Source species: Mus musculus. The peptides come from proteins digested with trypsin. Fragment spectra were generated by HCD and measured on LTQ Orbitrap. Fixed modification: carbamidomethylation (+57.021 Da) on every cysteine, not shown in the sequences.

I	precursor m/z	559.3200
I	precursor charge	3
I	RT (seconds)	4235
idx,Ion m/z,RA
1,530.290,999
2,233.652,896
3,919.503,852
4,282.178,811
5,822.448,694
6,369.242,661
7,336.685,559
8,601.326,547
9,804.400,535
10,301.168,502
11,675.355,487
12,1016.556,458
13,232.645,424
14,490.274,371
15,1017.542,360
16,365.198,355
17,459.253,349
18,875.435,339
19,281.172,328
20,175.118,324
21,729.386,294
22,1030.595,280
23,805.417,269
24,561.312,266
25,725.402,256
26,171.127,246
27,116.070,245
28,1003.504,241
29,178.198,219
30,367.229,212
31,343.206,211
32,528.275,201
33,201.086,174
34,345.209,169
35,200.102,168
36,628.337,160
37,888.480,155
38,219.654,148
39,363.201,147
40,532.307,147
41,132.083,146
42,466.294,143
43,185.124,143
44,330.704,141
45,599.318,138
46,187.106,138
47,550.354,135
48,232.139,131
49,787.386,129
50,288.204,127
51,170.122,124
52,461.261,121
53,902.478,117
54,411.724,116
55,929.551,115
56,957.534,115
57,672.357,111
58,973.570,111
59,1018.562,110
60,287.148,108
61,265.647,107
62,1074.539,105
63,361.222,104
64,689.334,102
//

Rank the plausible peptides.
[Dimethyl:2H(4)]-AAPPPPPPPPPPLGADR
Conf.: 90%

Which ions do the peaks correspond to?
* 175.12 = y1+
* 363.20 = y7++
* 369.24 = b4+
* 411.72 = y8++
* 466.29 = b5+
* 628.34 = y6+
* 725.40 = y7+
* 805.42 = y8-NH3+
* 822.45 = y8+
* 902.48 = y9-NH3+
* 919.50 = y9+
* 1016.56 = y10+
* 1030.60 = b11-H2O+

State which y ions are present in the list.
y1, y6, y7, y8, y9 and y10.